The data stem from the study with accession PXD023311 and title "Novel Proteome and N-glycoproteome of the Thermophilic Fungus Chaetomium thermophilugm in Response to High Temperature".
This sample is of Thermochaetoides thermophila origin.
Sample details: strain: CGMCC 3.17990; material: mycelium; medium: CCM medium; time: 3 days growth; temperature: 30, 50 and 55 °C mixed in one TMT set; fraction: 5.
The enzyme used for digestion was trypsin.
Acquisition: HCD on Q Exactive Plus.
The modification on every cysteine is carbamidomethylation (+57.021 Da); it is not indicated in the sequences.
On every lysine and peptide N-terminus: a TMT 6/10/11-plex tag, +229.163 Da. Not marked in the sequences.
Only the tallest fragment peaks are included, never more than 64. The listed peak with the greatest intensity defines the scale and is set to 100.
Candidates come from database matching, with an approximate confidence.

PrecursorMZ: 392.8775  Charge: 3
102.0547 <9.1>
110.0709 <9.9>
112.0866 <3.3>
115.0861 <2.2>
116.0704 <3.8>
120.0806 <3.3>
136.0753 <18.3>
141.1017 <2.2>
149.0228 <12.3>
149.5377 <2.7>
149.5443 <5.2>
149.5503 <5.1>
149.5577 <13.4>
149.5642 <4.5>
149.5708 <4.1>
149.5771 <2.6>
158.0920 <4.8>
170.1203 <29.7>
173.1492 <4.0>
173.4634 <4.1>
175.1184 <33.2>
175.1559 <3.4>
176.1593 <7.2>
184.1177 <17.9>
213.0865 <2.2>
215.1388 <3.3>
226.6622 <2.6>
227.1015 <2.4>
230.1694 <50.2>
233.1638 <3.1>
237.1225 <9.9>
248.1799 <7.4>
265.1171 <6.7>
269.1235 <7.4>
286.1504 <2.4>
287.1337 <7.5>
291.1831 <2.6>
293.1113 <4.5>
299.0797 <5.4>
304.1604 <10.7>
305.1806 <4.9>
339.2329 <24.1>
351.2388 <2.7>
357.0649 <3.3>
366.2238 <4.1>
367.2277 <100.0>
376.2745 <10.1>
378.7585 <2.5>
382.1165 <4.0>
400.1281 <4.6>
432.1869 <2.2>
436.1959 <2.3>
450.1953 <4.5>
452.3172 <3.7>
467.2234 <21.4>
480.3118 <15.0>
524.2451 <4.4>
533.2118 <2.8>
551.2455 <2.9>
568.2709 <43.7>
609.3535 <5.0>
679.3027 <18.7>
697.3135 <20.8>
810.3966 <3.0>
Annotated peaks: imm(E) 102.05, imm(H) 110.07, imm(R-NH3) 112.09, imm(Y) 136.08, y1-NH3 158.09, y1 175.12, b1++ 184.12, tag ion 230.17, internal TY-CO 237.12, internal TY 265.12, y2-H2O 286.15, y2-NH3 287.13, internal YE 293.11, y2 304.16, b3++ 305.18, a1 339.23, b1 367.23, y3-NH3 450.20, a2 452.32, y3 467.22, b2 480.31, y4-NH3 551.25, y4 568.27, b3 609.35, y5-H2O 679.30, y5 697.31, y6 810.40
ID: HLETYER
Reliability: confident
Runners-up: -
Mods: only the fixed ones; Theoretical neutral mass: 1175.6138 Da; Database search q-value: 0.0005; Protein match: Zn(2)-C6 fungal-type domain-containing protein (CTHT_0038840, G0S3U0); Order not shown by the fragments: none